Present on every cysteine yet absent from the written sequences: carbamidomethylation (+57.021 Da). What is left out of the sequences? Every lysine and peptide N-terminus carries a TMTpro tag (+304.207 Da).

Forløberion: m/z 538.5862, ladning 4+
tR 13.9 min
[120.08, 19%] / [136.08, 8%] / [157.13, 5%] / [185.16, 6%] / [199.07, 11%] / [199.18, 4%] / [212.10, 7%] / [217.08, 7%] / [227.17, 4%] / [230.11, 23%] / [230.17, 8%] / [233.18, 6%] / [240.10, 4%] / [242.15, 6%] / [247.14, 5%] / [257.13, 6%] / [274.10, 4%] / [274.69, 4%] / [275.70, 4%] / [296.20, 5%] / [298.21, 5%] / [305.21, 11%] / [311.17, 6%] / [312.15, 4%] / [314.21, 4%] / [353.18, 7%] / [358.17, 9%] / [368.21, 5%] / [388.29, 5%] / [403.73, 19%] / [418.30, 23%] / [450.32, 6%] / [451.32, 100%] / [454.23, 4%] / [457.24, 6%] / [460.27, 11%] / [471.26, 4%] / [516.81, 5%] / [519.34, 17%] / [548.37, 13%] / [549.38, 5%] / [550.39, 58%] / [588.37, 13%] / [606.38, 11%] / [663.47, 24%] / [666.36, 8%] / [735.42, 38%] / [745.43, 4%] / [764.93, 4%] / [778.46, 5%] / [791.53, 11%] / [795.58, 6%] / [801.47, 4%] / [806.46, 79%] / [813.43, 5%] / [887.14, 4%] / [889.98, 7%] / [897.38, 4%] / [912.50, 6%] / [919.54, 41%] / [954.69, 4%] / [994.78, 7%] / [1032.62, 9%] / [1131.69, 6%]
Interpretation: ITSEALLVTQQLVK (99%)
Molecular formula: C85[13C]14H173N19[15N]4O28
Intensity explained: 71%
Backbone bonds with an ion: 12 of 13
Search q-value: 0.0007
From protein: Cullin-associated NEDD8-dissociated protein 1 (CAND1, Q86VP6)
Observed mass: 2150.316 Da
Order not fixed by the main ion series: T9-Q10
What each peak is: 451.32 = y1, 550.39 = y2, 275.70 = y2(2+), 663.47 = y3, 791.53 = y4, 418.30 = b1, 519.34 = b2, 606.38 = b3, 735.42 = b4, 806.46 = b5, 919.54 = b6, 1032.62 = b7, 1131.69 = b8, 588.37 = b3-H2O, 778.46 = a5, 199.07 = internal SE-H2O, 199.18 = internal LL-CO, 212.10 = internal TQ-H2O, 217.08 = internal SE, 227.17 = internal LL, 230.11 = internal TQ, 242.15 = internal QL, 257.13 = internal QQ, 296.20 = internal LVT-H2O, 298.21 = internal ALL, 314.21 = internal LVT, 358.17 = internal TQQ, 457.24 = internal VTQQ, 471.26 = internal TQQL, 305.21 = tag ion

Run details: Sample organism: Homo sapiens. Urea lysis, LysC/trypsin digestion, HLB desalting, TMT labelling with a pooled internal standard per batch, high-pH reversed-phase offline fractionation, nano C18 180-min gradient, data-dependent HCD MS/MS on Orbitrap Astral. Recorded for this sample: run type: fraction series; material: spinal cord tissue; extract: high-pH reversed-phase peptide fraction; fraction: 23. Cleavage enzyme: trypsin. Which instrument and fragmentation? Orbitrap Astral and HCD.